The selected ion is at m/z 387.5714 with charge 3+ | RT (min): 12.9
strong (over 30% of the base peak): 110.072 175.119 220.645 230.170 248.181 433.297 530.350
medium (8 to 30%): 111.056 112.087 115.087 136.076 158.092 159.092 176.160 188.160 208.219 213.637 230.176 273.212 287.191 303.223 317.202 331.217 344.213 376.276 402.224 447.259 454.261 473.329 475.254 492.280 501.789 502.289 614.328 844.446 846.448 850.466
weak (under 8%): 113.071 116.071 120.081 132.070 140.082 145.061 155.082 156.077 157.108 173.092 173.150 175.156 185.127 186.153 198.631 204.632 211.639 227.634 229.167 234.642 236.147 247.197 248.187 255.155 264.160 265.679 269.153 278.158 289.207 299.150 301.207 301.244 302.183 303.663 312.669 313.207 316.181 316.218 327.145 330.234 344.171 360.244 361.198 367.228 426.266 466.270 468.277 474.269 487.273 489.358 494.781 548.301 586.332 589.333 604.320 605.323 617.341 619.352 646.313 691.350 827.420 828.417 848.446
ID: (+229.16)-GGMRPGK(+229.16) - 0.95
Modifications: a TMT 6/10/11-plex tag on the N-terminus and a TMT 6/10/11-plex tag on K7
Formula: C44[13C]8H91N13[15N]2O12S
Error: +1.9 ppm
Bond coverage: 6 of 6
Protein: Galectin-related protein (LGALSL, Q3ZCW2)
Protein positions: 46-52
Observed mass: 1159.692 Da
Peaks accounted for:
mz,ion
112.087,imm R-NH3
230.170,tag ion
265.679,y3²⁺
287.191,b1
316.181,b4²⁺
316.218,a2
344.213,b2
376.276,y1
433.297,y2
447.259,a3
475.254,b3
530.350,y3
614.328,b4-NH3

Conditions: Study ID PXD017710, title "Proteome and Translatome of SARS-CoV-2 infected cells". This one is from Homo sapiens. The sample: run type: fraction series; material: cells; fraction: 8. The protease used was trypsin. Instrument = Q Exactive HF; fragmentation = HCD.